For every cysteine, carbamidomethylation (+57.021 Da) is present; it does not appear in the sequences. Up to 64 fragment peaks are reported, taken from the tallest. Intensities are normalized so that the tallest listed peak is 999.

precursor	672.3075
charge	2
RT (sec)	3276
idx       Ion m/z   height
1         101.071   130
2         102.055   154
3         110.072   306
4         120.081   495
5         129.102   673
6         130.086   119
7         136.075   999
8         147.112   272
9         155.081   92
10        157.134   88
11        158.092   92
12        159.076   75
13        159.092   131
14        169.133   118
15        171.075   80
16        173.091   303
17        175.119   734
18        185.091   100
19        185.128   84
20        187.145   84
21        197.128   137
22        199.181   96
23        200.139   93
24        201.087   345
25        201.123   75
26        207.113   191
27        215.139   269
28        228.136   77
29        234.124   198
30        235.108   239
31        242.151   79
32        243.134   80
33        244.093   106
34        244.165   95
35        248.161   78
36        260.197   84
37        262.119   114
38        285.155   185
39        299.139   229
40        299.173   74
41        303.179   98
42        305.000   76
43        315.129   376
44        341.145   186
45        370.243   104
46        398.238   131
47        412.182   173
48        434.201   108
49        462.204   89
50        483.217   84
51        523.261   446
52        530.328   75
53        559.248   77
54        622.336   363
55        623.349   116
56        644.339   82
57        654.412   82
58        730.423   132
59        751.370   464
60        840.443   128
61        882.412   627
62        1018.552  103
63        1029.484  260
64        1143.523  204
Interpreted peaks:
101.071 → Q immonium
102.055 → E immonium
120.081 → F immonium
136.075 → Y immonium
158.092 → y1-NH3
173.091 → a2
175.119 → y1
201.087 → b2
234.124 → int(NF-CO)
244.093 → int(EN)
262.119 → int(NF)
303.179 → y2
315.129 → b3
434.201 → a4
462.204 → b4
523.261 → y4
622.336 → y5
751.370 → y6
882.412 → y7
1029.484 → y8
1143.523 → y9
Interpretation: AENFMEVGYQR
Posterior probability: 0.99
Theoretical neutral mass: 1342.5976 Da; Precursor mass error: +2.1 ppm; Bonds covered: 8 of 10; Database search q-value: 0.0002

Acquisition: The proteins were cleaved with trypsin. Instrument used: Q Exactive HF-X. Fragmentation used: HCD.